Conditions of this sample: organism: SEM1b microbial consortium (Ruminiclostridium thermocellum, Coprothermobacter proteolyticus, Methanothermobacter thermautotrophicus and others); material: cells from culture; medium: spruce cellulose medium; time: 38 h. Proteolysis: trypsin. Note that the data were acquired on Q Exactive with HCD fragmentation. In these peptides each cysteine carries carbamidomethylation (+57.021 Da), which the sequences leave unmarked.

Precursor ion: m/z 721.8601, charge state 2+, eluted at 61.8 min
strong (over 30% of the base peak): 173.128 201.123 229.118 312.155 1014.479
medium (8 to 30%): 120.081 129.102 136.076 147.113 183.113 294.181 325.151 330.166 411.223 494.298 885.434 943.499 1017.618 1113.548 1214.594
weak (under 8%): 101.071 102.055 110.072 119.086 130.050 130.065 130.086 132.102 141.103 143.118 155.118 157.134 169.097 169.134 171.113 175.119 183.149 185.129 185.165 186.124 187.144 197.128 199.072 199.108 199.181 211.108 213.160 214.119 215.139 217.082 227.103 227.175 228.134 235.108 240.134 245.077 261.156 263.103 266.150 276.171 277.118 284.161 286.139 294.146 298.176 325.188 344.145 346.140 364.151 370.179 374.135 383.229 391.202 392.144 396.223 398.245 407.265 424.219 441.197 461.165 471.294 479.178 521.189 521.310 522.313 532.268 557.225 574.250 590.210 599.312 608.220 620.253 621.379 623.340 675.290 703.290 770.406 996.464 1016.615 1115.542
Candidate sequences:
1) DLTVEDFESIFK, probability 99%
Formula: C66H99N13O23 | Explained intensity: 62% | Backbone bonds with an ion: 10 of 11 | Taxon: Acetivibrio thermocellus | Precursor neutral mass: 1441.706 Da | Residues the ladder does not order: D1-L2
Marked peaks: 147.113 y1, 294.181 y2, 407.265 y3, 494.298 y4, 623.340 y5, 770.406 y6, 885.434 y7, 1014.479 y8, 1113.548 y9, 1214.594 y10, 229.118 b2, 330.166 b3, 129.102 y1-H2O, 130.086 y1-NH3, 276.171 y2-H2O, 996.464 y8-H2O, 211.108 b2-H2O, 312.155 b3-H2O, 411.223 b4-H2O, 201.123 a2, 187.144 internal LT-CO, 197.128 internal LT-H2O, 199.072 internal ES-H2O, 215.139 internal LT, 217.082 internal ES, 235.108 internal DF-CO, 245.077 internal ED, 263.103 internal DF, 277.118 internal FE, 344.145 internal VED, 346.140 internal FES-H2O, 364.151 internal FES, 374.135 internal EDF-H2O, 392.144 internal EDF, 479.178 internal DFES, 521.189 internal EDFE, 102.055 immonium E, 120.081 immonium F